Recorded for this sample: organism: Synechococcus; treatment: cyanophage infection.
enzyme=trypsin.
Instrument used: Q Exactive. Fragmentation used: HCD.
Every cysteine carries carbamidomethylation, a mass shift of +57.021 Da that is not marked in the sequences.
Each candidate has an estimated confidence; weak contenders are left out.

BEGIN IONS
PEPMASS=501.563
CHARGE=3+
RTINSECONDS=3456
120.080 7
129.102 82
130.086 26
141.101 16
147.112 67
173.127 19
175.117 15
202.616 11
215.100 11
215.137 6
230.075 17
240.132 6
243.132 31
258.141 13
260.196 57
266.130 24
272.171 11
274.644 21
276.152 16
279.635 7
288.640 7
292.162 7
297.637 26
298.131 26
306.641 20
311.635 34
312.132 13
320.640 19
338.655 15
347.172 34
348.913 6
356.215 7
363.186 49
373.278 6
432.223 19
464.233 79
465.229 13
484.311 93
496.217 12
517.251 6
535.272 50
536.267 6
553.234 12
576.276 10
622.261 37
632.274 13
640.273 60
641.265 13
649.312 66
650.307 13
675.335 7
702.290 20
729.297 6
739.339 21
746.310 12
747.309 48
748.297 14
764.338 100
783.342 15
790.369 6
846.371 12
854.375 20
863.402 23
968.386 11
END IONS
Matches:
- KYGM(+15.99)GSVDNATSEK (confident)
Chemical formula: C61H99N17O25S
Matched intensity: 60%
Measured neutral mass: 1501.667 Da
Order not shown by the fragments: K1-Y2, G3-M4
Peak assignments: 147.112 = y(1) +K, 276.152 = y(2) +E, 363.186 = y(3) +S, 464.233 = y(4) +T, 535.272 = y(5) +A, 649.312 = y(6) +N, 764.338 = y(7) +D, 863.402 = y(8) +V, 292.162 = b(2) +KY, 496.217 = b(4) +GM(+15.99), 553.234 = b(5) +G, 640.273 = b(6) +S, 320.640 = b(6)++, 739.339 = b(7) +V, 854.375 = b(8) +D, 129.102 = y(1)-H2O, 130.086 = y(1)-NH3, 258.141 = y(2)-H2O, 747.309 = y(7)-NH3, 846.371 = y(8)-NH3, 432.223 = b(4)-CH4SO, 576.276 = b(6)-CH4SO, 622.261 = b(6)-H2O, 311.635 = b(6)-H2O++, 312.132 = b(6)-NH3++, 790.369 = b(8)-CH4SO, 215.100 = internal VD, 230.075 = internal DN